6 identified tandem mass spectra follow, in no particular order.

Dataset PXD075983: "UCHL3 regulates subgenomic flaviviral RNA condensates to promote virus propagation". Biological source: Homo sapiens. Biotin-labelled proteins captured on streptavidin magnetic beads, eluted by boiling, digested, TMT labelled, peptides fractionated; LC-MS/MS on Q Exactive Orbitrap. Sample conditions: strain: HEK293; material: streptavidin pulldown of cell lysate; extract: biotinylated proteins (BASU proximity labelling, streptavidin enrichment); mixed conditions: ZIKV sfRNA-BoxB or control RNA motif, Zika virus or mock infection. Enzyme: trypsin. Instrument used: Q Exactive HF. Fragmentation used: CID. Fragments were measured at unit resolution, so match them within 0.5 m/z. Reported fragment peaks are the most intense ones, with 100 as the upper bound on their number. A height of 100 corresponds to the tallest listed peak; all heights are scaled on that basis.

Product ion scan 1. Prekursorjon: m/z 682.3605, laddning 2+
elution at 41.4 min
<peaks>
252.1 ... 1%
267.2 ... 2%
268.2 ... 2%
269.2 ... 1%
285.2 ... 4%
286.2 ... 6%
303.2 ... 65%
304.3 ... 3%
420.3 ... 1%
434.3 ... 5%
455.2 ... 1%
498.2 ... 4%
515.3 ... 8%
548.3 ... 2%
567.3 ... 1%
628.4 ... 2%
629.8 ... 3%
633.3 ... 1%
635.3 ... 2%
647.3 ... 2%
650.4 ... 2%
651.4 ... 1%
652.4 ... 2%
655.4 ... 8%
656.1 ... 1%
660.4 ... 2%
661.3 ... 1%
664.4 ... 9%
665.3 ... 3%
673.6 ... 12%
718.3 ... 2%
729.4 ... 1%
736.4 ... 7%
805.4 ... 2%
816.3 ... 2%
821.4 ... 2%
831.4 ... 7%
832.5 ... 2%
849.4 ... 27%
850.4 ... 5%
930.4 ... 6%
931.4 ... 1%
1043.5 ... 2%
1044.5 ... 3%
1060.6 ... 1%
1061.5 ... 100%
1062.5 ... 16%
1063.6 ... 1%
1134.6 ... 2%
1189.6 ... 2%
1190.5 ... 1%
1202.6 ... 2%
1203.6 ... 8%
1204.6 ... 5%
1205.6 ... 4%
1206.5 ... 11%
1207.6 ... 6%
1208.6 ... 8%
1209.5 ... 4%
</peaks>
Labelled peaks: 285.2 y2-H2O | 286.2 y2-NH3 | 303.2 y2 | 434.3 b1 | 498.2 y4-NH3 | 515.3 y4 | 548.3 b2 | 628.4 y5 | 673.6 precursor-H2O(2+) | 736.4 b4 | 821.4 a5 | 831.4 b5-H2O | 849.4 b5 | 850.4 b5 13C | 930.4 y8 | 931.4 y8 13C | 1044.5 b7-NH3 | 1061.5 b7 | 1062.5 b7 13C | 1189.6 b8 | 1190.5 b8 13C
Match: (+304.21)-ENSTIPDQR
Assignment confidence: 0.99
Chemical formula: C50[13C]7H95N15[15N]2O21; Explained intensity: 72%; Source protein: MAP/microtubule affinity-regulating kinase 3 (MARK3, P27448); Species: Homo sapiens

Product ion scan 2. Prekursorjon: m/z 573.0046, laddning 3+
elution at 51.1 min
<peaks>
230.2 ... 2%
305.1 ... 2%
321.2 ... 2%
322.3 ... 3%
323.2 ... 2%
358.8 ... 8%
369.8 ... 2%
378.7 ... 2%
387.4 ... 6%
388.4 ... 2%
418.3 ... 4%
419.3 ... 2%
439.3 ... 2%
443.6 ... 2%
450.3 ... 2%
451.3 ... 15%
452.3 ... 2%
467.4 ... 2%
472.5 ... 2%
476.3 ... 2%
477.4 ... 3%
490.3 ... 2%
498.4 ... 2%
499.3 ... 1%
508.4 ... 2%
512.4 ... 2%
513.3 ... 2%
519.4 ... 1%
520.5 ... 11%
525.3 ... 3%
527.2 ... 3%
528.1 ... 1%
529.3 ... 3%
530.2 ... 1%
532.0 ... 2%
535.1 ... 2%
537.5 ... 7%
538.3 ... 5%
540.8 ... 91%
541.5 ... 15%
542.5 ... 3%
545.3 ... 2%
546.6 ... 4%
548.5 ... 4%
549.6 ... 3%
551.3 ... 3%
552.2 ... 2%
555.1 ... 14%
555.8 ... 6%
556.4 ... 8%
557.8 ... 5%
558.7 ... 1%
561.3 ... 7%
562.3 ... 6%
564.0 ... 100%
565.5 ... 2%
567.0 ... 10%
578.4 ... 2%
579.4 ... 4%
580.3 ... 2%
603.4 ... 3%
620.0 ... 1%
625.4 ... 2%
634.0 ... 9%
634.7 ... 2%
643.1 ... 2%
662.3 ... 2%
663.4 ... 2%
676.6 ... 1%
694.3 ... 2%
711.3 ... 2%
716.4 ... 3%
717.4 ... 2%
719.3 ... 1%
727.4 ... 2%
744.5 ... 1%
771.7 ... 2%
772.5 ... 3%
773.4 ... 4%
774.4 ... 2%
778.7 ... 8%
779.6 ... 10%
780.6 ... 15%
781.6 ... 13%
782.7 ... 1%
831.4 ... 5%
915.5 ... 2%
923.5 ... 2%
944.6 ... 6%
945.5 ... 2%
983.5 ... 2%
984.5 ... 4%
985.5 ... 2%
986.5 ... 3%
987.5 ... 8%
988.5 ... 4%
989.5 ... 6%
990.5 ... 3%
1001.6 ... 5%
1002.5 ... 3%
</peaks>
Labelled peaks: 451.3 y1 | 452.3 y1 13C | 490.3 b2 | 557.8 y9(2+) | 567.0 precursor-H2O(3+) | 579.4 y2 | 603.4 b3 | 634.0 b11(2+) | 716.4 y3 | 773.4 y4 | 831.4 b7 | 944.6 b8 | 945.5 b8 13C | 1001.6 b9 | 1002.5 b9 13C
Match: (+304.21)-NAIGGGGIGHQK(+304.21)
Assignment confidence: 0.99
Chemical formula: C62[13C]14H127N19[15N]4O21; Explained intensity: 14%; Source protein: ETS translocation variant 3 (ETV3, P41162); Species: Homo sapiens

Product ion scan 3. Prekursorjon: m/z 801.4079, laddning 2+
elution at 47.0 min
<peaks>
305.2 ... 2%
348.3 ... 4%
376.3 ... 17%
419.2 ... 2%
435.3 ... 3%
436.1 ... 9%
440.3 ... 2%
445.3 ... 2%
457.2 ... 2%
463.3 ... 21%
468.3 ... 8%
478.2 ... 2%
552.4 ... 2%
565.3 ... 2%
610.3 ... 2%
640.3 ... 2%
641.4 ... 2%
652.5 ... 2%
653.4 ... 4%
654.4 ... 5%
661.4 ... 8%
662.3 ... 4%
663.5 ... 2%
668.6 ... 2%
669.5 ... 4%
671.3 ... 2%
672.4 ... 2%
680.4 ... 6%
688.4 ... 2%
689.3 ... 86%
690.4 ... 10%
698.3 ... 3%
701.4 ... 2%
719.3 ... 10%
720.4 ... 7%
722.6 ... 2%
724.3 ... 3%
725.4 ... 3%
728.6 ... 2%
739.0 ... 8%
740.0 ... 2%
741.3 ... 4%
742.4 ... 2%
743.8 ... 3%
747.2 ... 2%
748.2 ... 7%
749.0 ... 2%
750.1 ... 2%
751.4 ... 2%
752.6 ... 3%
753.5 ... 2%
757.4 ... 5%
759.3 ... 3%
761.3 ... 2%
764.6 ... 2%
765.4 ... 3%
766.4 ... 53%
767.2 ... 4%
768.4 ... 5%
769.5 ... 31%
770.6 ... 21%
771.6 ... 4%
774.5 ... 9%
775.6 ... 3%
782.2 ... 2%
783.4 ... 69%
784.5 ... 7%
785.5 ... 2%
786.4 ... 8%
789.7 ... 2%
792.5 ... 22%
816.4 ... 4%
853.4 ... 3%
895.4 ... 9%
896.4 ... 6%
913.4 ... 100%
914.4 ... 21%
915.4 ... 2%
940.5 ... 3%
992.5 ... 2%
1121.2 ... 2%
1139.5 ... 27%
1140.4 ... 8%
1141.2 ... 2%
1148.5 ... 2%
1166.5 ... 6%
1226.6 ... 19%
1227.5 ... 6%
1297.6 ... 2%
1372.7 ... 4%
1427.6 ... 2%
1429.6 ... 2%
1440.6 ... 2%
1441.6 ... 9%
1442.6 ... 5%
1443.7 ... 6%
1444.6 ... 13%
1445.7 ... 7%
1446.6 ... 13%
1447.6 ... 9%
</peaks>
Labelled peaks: 348.3 a1 | 376.3 b1 | 435.3 a2 | 436.1 y4 | 445.3 b2-H2O | 463.3 b2 | 565.3 y5 | 661.4 a4 | 689.3 b4 | 690.4 b4 13C | 719.3 y7 | 768.4 b5-H2O | 786.4 b5 | 792.5 precursor-H2O(2+) | 816.4 y8 | 895.4 y9-H2O | 913.4 y9 | 914.4 y9 13C | 940.5 b7 | 1139.5 y11 | 1140.4 y11 13C | 1148.5 b9-H2O | 1166.5 b9 | 1226.6 y12 | 1227.5 y12 13C | 1427.6 b12
Match: (+304.21)-ASPEPPGPESSSR
Assignment confidence: 0.99
Chemical formula: C61[13C]7H109N17[15N]2O25; Explained intensity: 49%; Source protein: 182 kDa tankyrase-1-binding protein (TNKS1BP1, Q9C0C2); Species: Homo sapiens

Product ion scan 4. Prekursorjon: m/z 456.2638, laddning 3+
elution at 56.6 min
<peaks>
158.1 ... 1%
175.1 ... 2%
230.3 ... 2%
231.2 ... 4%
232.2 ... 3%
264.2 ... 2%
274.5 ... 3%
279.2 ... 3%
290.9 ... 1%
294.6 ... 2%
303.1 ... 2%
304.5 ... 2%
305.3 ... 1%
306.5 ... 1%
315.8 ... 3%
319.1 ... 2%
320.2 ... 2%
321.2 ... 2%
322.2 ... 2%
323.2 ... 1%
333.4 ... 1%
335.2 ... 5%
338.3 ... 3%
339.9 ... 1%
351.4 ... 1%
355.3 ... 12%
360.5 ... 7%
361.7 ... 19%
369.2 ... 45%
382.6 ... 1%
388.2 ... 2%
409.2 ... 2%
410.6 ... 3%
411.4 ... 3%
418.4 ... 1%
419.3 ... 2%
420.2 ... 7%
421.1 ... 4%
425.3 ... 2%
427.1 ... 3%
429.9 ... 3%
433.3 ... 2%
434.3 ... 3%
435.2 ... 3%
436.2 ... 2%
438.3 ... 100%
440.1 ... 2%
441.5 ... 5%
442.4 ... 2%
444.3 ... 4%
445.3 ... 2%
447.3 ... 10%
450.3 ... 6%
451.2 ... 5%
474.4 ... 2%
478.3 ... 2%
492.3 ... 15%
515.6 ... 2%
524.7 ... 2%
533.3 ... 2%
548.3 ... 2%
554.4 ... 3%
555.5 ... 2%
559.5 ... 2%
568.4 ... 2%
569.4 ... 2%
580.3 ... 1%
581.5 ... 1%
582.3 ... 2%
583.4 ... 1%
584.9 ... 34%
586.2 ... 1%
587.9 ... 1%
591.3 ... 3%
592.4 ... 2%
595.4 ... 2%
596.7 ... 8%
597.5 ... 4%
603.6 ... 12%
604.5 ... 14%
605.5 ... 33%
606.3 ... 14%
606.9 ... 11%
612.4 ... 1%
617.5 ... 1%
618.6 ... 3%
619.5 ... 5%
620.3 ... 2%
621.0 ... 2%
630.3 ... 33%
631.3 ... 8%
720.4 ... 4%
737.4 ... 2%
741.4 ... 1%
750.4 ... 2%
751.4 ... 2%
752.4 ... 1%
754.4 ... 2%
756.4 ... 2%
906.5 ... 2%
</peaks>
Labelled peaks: 315.8 y6(2+) | 369.2 b3(2+) | 420.2 y4 | 433.3 a1 | 533.3 y5 | 568.4 b7(2+) | 591.3 b2-NH3 | 630.3 y6 | 631.3 y6 13C | 720.4 b3-NH3
Match: (+304.21)-RFEPLTSGR
Assignment confidence: 0.99
Chemical formula: C54[13C]7H100N16[15N]2O17; Explained intensity: 19%; Source protein: Protein arginine N-methyltransferase 7 (PRMT7, Q9NVM4); Species: Homo sapiens

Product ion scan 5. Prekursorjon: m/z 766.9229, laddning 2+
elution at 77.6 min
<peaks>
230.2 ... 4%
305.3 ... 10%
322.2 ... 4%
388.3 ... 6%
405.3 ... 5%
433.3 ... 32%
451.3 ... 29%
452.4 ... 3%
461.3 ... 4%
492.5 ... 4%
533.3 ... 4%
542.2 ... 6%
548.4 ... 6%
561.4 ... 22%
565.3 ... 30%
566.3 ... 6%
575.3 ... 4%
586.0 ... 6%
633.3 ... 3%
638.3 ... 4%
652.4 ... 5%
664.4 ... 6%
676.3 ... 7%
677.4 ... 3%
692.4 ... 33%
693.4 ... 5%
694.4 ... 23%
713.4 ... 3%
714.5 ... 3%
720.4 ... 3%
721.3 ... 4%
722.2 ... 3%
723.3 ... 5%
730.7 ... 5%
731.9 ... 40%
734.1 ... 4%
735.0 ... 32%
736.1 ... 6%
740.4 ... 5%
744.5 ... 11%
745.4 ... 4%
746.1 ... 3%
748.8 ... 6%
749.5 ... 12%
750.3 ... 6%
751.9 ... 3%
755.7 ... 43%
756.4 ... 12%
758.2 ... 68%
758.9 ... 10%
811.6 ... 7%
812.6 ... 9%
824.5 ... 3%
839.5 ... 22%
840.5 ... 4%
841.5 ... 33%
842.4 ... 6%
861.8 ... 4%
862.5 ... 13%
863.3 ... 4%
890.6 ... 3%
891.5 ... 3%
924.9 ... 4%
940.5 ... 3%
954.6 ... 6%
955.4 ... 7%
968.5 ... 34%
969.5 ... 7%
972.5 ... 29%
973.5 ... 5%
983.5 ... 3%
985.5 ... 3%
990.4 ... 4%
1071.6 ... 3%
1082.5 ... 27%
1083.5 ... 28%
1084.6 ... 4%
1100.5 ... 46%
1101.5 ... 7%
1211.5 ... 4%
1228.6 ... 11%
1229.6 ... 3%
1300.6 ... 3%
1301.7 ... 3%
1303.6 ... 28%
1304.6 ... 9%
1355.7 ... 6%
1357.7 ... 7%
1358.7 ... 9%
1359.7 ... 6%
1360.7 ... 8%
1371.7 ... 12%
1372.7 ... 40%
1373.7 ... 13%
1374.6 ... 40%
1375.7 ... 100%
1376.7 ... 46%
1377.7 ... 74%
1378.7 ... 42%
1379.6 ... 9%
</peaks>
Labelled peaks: 405.3 a1 | 433.3 b1 | 451.3 y1 | 452.4 y1 13C | 533.3 a2 | 548.4 y2-NH3 | 561.4 b2 | 565.3 y2 | 566.3 y2 13C | 664.4 a3 | 676.3 y3-H2O | 692.4 b3 | 693.4 b3 13C | 694.4 y3 | 758.2 precursor-H2O(2+) | 824.5 y4-NH3 | 839.5 b4 | 840.5 b4 13C | 841.5 y4 | 842.4 y4 13C | 940.5 a5 | 954.6 y5-H2O | 955.4 y5-NH3 | 968.5 b5 | 969.5 b5 13C | 972.5 y5 | 973.5 y5 13C | 1082.5 b6 | 1083.5 y6-NH3 | 1084.6 y6-NH3 13C | 1100.5 y6 | 1101.5 y6 13C
Match: (+304.21)-QQMFENK(+304.21)
Assignment confidence: 0.99
Chemical formula: C55[13C]14H111N13[15N]4O19S; Explained intensity: 40%; Source protein: STE20-like serine/threonine-protein kinase (SLK, Q9H2G2); Species: Homo sapiens

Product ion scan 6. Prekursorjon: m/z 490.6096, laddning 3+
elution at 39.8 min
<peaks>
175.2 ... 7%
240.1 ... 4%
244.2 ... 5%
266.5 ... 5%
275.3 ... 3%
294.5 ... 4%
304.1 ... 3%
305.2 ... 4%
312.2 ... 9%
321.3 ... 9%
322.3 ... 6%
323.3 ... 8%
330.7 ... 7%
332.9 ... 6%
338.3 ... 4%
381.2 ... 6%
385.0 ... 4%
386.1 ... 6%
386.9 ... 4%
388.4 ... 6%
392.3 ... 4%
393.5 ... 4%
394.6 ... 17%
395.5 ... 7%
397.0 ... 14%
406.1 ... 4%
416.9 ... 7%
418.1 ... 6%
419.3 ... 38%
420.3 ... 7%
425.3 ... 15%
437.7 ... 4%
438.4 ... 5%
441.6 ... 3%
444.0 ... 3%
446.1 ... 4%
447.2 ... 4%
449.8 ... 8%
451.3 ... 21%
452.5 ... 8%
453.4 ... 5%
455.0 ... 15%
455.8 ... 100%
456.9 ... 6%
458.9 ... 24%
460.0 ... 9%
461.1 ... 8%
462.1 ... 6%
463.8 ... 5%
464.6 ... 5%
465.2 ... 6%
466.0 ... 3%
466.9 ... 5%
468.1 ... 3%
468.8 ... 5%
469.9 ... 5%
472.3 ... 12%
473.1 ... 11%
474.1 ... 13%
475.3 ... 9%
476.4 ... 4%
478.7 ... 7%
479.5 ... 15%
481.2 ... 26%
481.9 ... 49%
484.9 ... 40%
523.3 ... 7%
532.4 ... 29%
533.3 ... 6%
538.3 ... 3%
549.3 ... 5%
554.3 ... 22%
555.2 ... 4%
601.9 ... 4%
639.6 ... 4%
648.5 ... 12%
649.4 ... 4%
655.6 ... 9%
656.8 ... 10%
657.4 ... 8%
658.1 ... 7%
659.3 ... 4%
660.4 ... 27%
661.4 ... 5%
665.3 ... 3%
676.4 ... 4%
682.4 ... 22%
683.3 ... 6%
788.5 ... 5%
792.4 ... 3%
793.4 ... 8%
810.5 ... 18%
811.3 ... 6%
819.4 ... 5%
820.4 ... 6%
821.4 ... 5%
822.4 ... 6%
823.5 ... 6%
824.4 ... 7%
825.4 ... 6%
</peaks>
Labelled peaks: 175.2 y1 | 312.2 y2 | 419.3 b1 | 420.3 b1 13C | 425.3 y3 | 449.8 b5-H2O(2+) | 458.9 b5(2+) | 484.9 precursor-H2O(3+) | 532.4 b2 | 533.3 b2 13C | 554.3 y4 | 555.2 y4 13C | 648.5 b8(2+) | 660.4 b3 | 661.4 b3 13C | 682.4 y5 | 683.3 y5 13C | 788.5 b4 | 793.4 y6-NH3 | 810.5 y6 | 811.3 y6 13C
Match: (+304.21)-NLQQQELHR
Assignment confidence: 0.99
Chemical formula: C56[13C]7H105N19[15N]2O19; Explained intensity: 33%; Source protein: Telomerase-binding protein EST1A (SMG6, Q86US8); Species: Homo sapiens